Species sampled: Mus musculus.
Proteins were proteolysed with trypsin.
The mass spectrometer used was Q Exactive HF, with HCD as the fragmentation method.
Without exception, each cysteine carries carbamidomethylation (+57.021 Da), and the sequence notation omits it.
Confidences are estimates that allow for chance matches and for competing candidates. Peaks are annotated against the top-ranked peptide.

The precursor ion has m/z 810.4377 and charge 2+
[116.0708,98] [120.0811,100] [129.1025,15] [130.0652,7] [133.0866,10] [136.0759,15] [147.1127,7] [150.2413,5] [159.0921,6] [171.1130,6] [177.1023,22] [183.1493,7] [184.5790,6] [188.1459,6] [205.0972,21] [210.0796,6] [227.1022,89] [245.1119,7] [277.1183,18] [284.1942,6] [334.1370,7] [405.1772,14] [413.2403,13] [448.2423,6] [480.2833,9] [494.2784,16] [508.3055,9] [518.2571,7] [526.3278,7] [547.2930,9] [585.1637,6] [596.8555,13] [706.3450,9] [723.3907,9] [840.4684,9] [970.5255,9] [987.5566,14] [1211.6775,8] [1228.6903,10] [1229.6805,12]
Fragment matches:
116.07: y(1) +P
245.11: y(2) +E
284.19: b(2) +(+42.01)-LK
413.24: b(3) +E
526.33: b(4) +I
840.47: b(7) +VTN
987.56: b(8) +F
494.28: b(8)++
1228.69: b(11) +LAG
227.10: y(2)-H2O
508.31: b(4)-H2O
970.53: b(8)-NH3
1211.68: b(11)-NH3
177.10: int GF-CO
205.10: int GF
277.12: int FE
334.14: int GFE
405.18: int AGFE
120.08: Imm-F
Ranked matches:
- (+42.01)-LKEIVTNFLAGFEP	favoured
- LK(+42.01)EIVTNFLAGFEP	outside chance
Same sequence; the site is what is uncertain.
Protein match: ATP synthase F(1) complex subunit alpha, mitochondrial (Atp5f1a, Q03265)
Location: 540-553
Taxon: Mus musculus
Neutral mass: 1618.861 Da